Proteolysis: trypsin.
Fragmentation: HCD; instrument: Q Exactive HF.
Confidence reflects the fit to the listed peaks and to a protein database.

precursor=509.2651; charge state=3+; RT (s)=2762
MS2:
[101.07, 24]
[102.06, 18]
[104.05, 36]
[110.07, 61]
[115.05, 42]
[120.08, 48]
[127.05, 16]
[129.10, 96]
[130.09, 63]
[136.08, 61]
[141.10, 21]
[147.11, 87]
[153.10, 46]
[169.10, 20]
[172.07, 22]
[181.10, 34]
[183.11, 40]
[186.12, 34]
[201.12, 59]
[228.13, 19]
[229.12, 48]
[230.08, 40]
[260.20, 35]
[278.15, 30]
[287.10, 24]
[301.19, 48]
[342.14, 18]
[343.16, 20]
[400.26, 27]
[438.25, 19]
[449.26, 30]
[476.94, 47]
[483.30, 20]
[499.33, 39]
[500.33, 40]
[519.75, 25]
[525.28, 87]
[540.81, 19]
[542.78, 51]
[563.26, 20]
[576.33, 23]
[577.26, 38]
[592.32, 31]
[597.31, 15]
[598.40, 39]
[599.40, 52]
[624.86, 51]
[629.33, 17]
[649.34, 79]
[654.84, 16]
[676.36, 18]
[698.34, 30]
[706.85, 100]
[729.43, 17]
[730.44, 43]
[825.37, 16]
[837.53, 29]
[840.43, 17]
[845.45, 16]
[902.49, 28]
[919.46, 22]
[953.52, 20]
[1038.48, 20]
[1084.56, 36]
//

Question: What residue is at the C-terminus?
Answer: K = lysine.

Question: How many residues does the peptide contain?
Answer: Residues: 13.

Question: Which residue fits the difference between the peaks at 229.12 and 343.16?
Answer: The gap is 114.04, which matches asparagine (N), residue mass 114.04.

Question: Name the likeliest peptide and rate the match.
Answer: LDNVMLDRDGHIK
Est. probability: 99%

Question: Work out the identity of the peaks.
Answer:
immonium M	104.05
immonium H	110.07
y1-H2O	129.10
y1-NH3	130.09
y1	147.11
a2	201.12
b2	229.12
y2	260.20
b3	343.16
y9²⁺	542.78
y10²⁺	592.32
y11²⁺	649.34
y12-NH3²⁺	698.34
y12²⁺	706.85
y7	840.43
y8	953.52
y9	1084.56
Likely interfering peptide: GGGDMVVVGPK (2+, m/z 508.27): b2 115.05, b3 172.07, b4 287.10, y3 301.19, y4 400.26, y5 499.33, y6 598.40, y7 729.43